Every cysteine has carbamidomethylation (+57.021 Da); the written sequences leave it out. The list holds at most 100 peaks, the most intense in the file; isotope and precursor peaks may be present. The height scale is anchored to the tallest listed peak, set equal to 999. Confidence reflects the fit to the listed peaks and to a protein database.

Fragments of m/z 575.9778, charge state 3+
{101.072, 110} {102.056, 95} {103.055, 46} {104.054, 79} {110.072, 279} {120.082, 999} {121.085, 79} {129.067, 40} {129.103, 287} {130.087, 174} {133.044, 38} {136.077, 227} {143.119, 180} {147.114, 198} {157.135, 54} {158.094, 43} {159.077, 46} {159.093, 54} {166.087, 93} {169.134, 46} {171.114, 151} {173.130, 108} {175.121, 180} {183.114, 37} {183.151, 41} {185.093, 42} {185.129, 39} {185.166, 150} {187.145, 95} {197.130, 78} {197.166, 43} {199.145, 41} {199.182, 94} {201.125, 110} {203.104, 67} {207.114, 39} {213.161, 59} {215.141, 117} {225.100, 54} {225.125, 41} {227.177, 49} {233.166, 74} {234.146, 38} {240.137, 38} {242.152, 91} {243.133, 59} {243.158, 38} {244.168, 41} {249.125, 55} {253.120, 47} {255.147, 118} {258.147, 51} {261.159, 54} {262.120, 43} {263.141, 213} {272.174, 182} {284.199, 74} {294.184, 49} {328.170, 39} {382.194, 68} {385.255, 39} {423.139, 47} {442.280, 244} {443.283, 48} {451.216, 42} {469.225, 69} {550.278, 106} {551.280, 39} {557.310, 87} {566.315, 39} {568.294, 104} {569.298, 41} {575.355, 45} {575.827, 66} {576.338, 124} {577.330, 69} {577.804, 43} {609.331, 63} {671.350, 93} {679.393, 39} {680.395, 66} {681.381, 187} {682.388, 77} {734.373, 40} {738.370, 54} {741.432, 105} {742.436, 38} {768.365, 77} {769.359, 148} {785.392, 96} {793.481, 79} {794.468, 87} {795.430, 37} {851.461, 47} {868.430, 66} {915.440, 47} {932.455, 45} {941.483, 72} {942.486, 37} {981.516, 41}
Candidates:
#1 MIHSVLIFNNDGLPR, 0.99
Formula: C77H124N22O21S | Mass error: +4.8 ppm | Cleavages seen: 12 of 14 | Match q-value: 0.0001 | From protein: Clathrin-associated protein AP-3 complex component APS3 (APS3, Q59QC5) | Residues: 1-15 | Species: Candida albicans | Order taken from the database: M1-H3
Matched peaks: imm. M (104.05); imm. H (110.07); imm. F (120.08); imm. F 13C (121.09); y1-NH3 (158.09); y1 (175.12); y2-NH3 (255.15); y2 (272.17); b3 (382.19); y3 (385.26); y4 (442.28); y4 13C (443.28); b4-H2O (451.22); b4 (469.23); b5-H2O (550.28); b5-H2O 13C (551.28); y5 (557.31); b5 (568.29); b5 13C (569.30); y6 (671.35); b6 (681.38); b6 13C (682.39); y7-NH3 (768.37); y7 (785.39); b7 (794.47); y8-NH3 (915.44); y8 (932.46)
Apparently also in the isolation window: VALVCFDLSK, 2+, precursor 576.31. Ions: y1 (147.11); b2 (171.11); y2 (234.15); b3 (284.20); y5 (609.33); y6 (769.36); y7 (868.43); y8 (981.52)

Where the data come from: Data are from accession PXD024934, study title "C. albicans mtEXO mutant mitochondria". Organism(s): Candida albicans. Recorded for this sample: material: isolated mitochondria; extract: FASP trypsin digest. Cleavage enzyme: trypsin. Instrument: LTQ Orbitrap Elite, HCD.